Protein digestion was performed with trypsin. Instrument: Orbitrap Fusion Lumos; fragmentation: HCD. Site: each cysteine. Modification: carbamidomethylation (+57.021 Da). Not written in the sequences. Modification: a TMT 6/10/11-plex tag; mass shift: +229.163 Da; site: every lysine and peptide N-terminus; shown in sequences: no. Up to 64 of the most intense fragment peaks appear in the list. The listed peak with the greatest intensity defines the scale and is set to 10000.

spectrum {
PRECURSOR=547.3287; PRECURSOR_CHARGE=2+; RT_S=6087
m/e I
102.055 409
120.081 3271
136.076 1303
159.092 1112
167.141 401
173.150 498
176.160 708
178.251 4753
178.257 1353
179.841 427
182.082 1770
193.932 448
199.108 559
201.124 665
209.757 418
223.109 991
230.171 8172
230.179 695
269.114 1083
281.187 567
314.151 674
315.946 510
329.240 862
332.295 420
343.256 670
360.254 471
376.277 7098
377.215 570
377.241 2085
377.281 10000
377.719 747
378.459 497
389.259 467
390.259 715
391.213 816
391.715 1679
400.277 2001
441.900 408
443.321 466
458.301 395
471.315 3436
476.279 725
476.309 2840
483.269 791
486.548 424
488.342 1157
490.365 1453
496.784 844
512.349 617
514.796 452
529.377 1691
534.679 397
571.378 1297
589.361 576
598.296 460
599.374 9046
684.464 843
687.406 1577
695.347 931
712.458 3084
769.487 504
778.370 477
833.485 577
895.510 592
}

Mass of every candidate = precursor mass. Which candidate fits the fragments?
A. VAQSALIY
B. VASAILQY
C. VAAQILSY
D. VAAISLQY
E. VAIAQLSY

C - VAAQILSY.

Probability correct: 99%
Peaks accounted for:
y1: 182.08
y2: 269.11
b1: 329.24
b2: 400.28
b3: 471.32
b4: 599.37
b5: 712.46
a3: 443.32
a4: 571.38
a5: 684.46
Imm-Y: 136.08
whole tag: 230.17